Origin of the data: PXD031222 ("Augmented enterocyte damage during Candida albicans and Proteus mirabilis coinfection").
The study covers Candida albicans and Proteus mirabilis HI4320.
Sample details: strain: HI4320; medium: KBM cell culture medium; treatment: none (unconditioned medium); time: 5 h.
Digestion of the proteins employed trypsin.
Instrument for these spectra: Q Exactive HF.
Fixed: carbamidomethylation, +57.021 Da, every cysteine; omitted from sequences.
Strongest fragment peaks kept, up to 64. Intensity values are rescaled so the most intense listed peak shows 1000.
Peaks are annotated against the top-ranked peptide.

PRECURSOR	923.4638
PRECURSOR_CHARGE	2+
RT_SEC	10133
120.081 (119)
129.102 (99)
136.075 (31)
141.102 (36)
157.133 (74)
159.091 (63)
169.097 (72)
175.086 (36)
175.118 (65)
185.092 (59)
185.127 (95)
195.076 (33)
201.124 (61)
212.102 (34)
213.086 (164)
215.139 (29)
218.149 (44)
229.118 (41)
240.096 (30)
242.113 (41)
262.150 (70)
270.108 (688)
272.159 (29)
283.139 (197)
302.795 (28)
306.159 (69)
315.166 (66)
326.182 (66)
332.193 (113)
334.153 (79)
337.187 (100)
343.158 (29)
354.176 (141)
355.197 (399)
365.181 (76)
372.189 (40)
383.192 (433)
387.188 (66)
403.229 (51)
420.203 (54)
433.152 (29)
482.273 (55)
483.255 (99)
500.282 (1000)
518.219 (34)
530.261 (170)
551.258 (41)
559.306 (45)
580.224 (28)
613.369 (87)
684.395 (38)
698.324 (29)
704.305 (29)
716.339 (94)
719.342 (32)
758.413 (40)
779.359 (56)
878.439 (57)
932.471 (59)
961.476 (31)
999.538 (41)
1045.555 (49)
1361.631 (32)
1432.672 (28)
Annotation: 218.149 = y(2), 332.193 = y(3), 403.229 = y(4), 500.282 = y(5), 613.369 = y(6), 999.538 = y(10), 213.086 = b(2), 270.108 = b(3), 383.192 = b(4), 530.261 = b(5), 716.339 = b(6), 129.102 = y(1)-H2O, 201.124 = y(2)-NH3, 315.166 = y(3)-NH3, 483.255 = y(5)-NH3, 195.076 = b(2)-H2O, 365.181 = b(4)-H2O, 698.324 = b(6)-H2O, 185.092 = a(2), 242.113 = a(3), 355.197 = a(4), 141.102 = int(PA-CO), 157.133 = int(LA-CO), 169.097 = int(PA), 185.127 = int(LA), 272.159 = int(SLA), 283.139 = int(PAN), 306.159 = int(FW-CO), 334.153 = int(FW), 354.176 = int(PANA), 387.188 = int(DSLA), 433.152 = int(WMD), 580.224 = int(FWMD), 120.081 = F immonium, 159.091 = W immonium
Peptide candidates:
1. (+26.02)-EGGIFWMDSLAIPANAK (very likely)
Modified residues: an acetaldehyde adduct on the N-terminus | Intensity explained: 79% | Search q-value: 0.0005 | From protein: Putrescine-binding periplasmic protein (potD, B4EYH9) | Residues: 249-265 | Residues whose order the peaks leave open: E1-G2, D8-A11, A16-K17